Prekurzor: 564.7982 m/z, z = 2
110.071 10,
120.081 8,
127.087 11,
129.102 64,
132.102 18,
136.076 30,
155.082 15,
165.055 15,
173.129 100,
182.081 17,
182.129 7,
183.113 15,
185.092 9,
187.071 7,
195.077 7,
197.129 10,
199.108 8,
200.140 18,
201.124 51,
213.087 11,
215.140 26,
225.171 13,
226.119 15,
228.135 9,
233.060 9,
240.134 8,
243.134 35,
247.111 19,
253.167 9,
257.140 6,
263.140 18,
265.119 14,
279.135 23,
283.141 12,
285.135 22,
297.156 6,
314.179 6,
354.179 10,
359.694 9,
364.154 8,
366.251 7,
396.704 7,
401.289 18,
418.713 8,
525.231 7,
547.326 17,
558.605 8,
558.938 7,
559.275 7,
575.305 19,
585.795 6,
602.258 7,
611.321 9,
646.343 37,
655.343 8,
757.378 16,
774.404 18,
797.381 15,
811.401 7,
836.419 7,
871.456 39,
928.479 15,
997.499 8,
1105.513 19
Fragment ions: {"132.102": "y(1)", "575.305": "y(5)", "646.343": "y(6)", "774.404": "y(7)", "871.456": "y(8)", "928.479": "y(9)", "201.124": "b(2)", "997.499": "b(10)", "243.134": "y(2)-H2O", "757.378": "y(7)-NH3", "183.113": "b(2)-H2O", "240.134": "b(3)-H2O", "173.129": "a(2)", "283.141": "GPQ internal", "297.156": "PQA internal", "354.179": "GPQA internal", "611.321": "PQAKEG internal"}
Suggested sequence: SLGPQAKEGEL (confident)
Mass error: -0.4 ppm
From protein: Small ribosomal subunit protein uS11 (rps-14, P48150)
Position in protein: 17-27
Order not shown by the fragments: S1-L2, K7-E10

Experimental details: The specimen is from Caenorhabditis elegans. Sample conditions: strain: syp-4::ha(ie29); gfp::cosa-1(meIs8); genotype: HA-tagged SYP-4, GFP-tagged COSA-1; material: meiotic nuclei from germline; time: young adult (48 hours after L1); medium: peptone-enriched nematode growth medium with E. coli OP50; treatment: bait: anti-HA antibody (SYP-4::HA); extract: anti-HA immunoprecipitation, in-gel digestion. The protein sample was treated with chymotrypsin for digestion.